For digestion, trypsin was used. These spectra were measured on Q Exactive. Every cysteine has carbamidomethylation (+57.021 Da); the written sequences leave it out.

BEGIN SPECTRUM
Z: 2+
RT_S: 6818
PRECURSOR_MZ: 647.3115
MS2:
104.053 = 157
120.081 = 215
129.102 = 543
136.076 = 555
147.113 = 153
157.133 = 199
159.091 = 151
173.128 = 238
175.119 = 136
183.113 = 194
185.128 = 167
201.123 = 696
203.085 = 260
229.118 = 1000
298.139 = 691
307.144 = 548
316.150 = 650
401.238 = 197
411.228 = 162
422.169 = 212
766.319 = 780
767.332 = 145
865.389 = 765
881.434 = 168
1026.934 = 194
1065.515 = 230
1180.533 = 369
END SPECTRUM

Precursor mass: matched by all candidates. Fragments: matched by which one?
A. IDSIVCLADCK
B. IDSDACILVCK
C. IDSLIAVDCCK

Choice A, IDSIVCLADCK. The number of matched b and y ions is 9 for A, 6 for B and 7 for C.

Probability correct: 99%
Assignments:
ion	m/z
b2	229.118
y6	766.319
y7	865.389
a2	201.123
b3-H2O	298.139
b3	316.150
y2	307.144
y1-H2O	129.102
y10	1180.533
y9	1065.515
y3	422.169
internal-LA-CO	157.133
internal-LA	185.128
y1	147.113